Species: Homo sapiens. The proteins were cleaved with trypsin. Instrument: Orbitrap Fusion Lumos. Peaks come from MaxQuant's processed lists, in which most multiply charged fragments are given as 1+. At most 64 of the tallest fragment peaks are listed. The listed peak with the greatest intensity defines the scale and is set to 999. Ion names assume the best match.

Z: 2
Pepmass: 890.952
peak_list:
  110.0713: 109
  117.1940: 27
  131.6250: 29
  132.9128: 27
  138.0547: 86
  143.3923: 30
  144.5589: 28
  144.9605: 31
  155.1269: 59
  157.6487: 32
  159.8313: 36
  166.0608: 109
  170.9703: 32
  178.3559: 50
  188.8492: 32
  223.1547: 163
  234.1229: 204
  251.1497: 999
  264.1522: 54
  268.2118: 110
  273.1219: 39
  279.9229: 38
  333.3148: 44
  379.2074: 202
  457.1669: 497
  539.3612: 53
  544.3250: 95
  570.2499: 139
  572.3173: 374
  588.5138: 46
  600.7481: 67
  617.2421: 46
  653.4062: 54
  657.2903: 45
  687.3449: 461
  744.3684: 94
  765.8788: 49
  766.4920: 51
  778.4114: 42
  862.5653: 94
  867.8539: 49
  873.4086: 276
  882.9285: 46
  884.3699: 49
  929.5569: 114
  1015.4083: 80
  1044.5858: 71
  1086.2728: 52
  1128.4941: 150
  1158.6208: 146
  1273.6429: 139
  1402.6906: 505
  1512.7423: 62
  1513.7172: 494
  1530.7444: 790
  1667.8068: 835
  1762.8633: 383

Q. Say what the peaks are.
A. y1 +K(+8) at 155.1269; y2 +I at 268.2118; y5 +ASL at 539.3612; y6 +N at 653.4062; y7 +I at 766.4920; y8 +Y at 929.5569; y9 +D at 1044.5858; y10 +N at 1158.6208; y11 +D at 1273.6429; y12 +E at 1402.6906; y13 +Q at 1530.7444; y13++ at 765.8788; y14 +H at 1667.8068; b2 +LH at 251.1497; b3 +Q at 379.2074; b8 at 1015.4083; b9 +I at 1128.4941; b11++ +NA at 657.2903; y13-H2O at 1512.7423; a2 at 223.1547; internal NAS at 273.1219; immonium H at 110.0713

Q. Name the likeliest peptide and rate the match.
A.
#1 LHQEDNDYINASLIK(+8) 0.99

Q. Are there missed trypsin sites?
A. Zero.

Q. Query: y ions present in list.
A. y1, y2, y5, y6, y7, y8, y9, y10, y11, y12, y13 and y14.

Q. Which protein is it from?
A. Tyrosine-protein phosphatase non-receptor type 1 (PTPN1, P18031), residues 59 to 73.